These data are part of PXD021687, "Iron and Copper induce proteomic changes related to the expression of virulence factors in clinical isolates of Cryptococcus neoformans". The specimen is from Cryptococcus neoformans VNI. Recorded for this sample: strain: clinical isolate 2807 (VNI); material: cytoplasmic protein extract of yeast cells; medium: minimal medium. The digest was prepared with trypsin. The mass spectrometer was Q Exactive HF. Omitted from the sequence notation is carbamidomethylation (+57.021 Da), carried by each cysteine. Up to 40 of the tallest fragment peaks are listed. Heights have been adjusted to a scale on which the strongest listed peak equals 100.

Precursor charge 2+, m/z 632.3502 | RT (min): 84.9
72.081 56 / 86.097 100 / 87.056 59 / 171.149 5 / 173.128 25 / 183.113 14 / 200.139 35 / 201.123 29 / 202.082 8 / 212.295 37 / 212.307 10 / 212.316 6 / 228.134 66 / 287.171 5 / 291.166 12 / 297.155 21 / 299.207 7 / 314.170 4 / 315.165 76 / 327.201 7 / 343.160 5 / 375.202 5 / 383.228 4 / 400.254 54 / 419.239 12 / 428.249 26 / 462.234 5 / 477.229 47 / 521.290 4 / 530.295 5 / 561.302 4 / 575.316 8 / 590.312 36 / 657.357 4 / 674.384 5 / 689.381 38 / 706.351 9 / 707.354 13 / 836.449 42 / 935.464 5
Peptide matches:
1) LSNIFVIGEGSK - 99%
Monoisotopic mass: 1262.6871 Da
Precursor mass error: -1.0 ppm
Share of listed intensity explained: 85%
Bond coverage: 7 of 11
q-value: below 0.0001
Source protein: 40S ribosomal protein S4 (CNAG_00640, J9VF99)
Protein positions: 222-233
Precursor neutral mass: 1262.686 Da
Ion assignments: 72.08 [immonium V] | 86.10 [immonium L/I] | 87.06 [immonium N] | 173.13 [a2] | 183.11 [b2-18] | 200.14 [internal-NI-28] | 201.12 [b2] | 202.08 [internal-SN] | 228.13 [internal-NI] | 287.17 [a3] | 291.17 [y3] | 297.16 [b3-18] | 315.17 [b3] | 375.20 [internal-NIF] | 400.25 [a4] | 428.25 [b4] | 462.23 [internal-SNIF] | 477.23 [y5] | 575.32 [b5] | 590.31 [y6] | 657.36 [b6-17] | 674.38 [b6] | 689.38 [y7] | 836.45 [y8]